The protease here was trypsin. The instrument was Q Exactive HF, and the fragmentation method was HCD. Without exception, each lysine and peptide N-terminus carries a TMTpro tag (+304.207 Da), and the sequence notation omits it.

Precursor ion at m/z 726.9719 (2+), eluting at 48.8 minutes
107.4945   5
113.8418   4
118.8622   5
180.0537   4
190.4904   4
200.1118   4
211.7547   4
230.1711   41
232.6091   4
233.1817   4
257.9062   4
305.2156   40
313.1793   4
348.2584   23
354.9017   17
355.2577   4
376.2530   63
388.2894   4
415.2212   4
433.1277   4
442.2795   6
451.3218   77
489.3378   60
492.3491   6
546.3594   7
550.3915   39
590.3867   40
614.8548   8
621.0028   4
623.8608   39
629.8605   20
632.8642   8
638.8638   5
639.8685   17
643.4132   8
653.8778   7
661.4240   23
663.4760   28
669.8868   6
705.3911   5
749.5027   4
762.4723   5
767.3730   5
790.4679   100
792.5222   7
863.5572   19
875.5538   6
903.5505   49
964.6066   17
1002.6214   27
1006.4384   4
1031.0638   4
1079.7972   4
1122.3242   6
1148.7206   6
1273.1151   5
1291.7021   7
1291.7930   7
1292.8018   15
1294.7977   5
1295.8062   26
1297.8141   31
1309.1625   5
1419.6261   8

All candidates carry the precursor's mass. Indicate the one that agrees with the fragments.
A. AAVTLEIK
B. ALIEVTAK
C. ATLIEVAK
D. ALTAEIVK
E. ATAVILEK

D.

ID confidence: 99%
Explained peaks: 451.3218 y1, 550.3915 y2, 663.4760 y3, 792.5222 y4, 863.5572 y5, 964.6066 y6, 376.2530 b1, 489.3378 b2, 590.3867 b3, 661.4240 b4, 790.4679 b5, 903.5505 b6, 1002.6214 b7, 643.4132 b4-H2O, 348.2584 a1, 762.4723 a5, 875.5538 a6, 415.2212 internal LTAE, 305.2156 tag ion